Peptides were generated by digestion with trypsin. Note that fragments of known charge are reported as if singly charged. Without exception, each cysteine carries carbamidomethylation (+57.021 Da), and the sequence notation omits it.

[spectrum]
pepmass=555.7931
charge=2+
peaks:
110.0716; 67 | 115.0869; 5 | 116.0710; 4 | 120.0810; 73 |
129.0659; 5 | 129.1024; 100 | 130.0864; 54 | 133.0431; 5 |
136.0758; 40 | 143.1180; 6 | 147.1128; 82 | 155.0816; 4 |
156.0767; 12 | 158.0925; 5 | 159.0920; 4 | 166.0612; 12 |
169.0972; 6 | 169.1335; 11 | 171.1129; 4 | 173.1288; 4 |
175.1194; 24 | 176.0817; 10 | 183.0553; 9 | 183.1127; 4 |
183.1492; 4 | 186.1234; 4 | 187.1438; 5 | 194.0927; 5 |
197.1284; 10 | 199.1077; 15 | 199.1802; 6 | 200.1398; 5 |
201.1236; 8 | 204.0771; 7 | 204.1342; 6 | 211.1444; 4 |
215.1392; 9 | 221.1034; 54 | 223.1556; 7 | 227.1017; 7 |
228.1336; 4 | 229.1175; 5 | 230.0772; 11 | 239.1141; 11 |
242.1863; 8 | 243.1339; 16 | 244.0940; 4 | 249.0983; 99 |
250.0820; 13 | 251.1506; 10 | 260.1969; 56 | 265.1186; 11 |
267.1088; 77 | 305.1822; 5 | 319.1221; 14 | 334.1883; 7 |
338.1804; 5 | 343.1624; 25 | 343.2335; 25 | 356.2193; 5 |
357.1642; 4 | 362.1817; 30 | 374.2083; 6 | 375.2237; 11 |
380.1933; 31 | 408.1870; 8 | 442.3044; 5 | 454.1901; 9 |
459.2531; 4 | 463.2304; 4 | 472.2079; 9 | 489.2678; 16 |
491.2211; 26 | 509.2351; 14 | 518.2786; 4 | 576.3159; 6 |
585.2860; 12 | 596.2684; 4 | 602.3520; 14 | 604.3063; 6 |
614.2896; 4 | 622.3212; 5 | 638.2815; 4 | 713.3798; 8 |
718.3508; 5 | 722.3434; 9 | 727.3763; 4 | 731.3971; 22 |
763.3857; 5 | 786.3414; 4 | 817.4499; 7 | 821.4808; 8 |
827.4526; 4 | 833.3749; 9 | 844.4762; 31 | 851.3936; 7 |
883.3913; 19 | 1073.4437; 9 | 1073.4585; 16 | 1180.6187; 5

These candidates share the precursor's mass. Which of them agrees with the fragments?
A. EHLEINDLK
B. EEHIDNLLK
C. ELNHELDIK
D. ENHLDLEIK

A
Ion types: b and y; matched: 12 for A, 5 for B, 5 for C and 5 for D.

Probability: 0.99
Peak identities:
y1	147.1128
y2	260.1969
y3	375.2237
y4	489.2678
y5	602.3520
y6	731.3971
y7	844.4762
b2	267.1088
b3	380.1933
b4	509.2351
b5	622.3212
b7	851.3936
y1-H2O	129.1024
y1-NH3	130.0864
y2-H2O	242.1863
y6-H2O	713.3798
y7-NH3	827.4526
b2-H2O	249.0983
b3-H2O	362.1817
b4-H2O	491.2211
b5-H2O	604.3063
b6-H2O	718.3508
b7-H2O	833.3749
a2	239.1141
internal IN-CO	200.1398
internal DL-CO	201.1236
internal LE-CO	215.1392
internal HL-CO	223.1556
internal IN	228.1336
internal DL	229.1175
internal ND	230.0772
internal LE	243.1339
internal HL	251.1506
internal IND	343.1624
internal LEI	356.2193
internal EIND	472.2079
H immonium	110.0716